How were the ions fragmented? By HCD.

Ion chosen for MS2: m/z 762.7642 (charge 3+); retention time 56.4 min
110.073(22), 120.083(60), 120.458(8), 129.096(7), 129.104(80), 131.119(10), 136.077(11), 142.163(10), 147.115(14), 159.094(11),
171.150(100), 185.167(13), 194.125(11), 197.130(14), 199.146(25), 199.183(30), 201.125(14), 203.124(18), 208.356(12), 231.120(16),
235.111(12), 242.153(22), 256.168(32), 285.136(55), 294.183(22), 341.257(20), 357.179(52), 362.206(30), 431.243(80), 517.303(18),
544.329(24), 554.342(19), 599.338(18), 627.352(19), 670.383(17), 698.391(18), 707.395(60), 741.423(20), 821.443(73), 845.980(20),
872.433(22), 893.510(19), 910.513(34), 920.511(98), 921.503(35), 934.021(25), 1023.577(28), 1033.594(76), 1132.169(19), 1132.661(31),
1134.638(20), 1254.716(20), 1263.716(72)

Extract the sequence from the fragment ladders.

The 3+ precursor at m/z 762.7642 corresponds to a neutral mass of 2285.271 Da.

Stepping through the y ions from the C-terminus, beginning from water plus a proton (19.018):
y1 147.115: +128.097 = K
y2 294.183: +147.068 = F
y3 431.243: +137.060 = H
y4 544.329: +113.086 = L/I
y5 707.395: +163.066 = Y
y6 821.443: +114.048 = N
y7 920.511: +99.068 = V
y8 1033.594: +113.083 = L/I
y9 1132.661: +99.067 = V
y10 1263.716: +131.055 = M
Intact peptide (MH+) less the final y ion: 1022.56 = an open gap

b ladder, read from the N-terminal end, beginning with a proton (1.007):
b2 242.153: +241.146 = a gap (could be L/I + Q, in either order)
b3 357.179: +115.026 = D
b(n) 910.513: +553.334 = an open gap
b(n) 1023.577: +113.064 = L/I

What the steps support is {241.146}D{553.334}LMVLVNYLHFK; they leave the rest open. Leu and Ile weigh the same, so both are written L.

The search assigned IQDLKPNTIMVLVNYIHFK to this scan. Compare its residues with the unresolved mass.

241.146 = IQ (calculated 241.143)
553.334 = LKPNT (calculated 553.322)
Total: 2285.261 Da calculated, 2285.271 Da from the precursor.

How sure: 99%
Explained peaks:
| m/z | ion |
|---|---|
| 920.511 | y(7) |
| 431.243 | y(3) |
| 129.104 | y(1)-H2O |
| 1033.594 | y(8) |
| 821.443 | y(6) |
| 1263.716 | y(10) |
| 707.395 | y(5) |
| 120.083 | imm F |
| 285.136 | int. HF |
| 357.179 | b(3) |
| 910.513 | b(8) |
| 1132.661 | y(9) |
| 1023.577 | b(9) |
| 544.329 | y(4) |
| 294.183 | y(2) |
| 242.153 | b(2) |
| 110.073 | imm H |
| 627.352 | b(11)(2+) |
| 517.303 | y(8)(2+) |
| 203.124 | int. MV-CO |
| 231.120 | int. MV |
| 147.115 | y(1) |
| 136.077 | imm Y |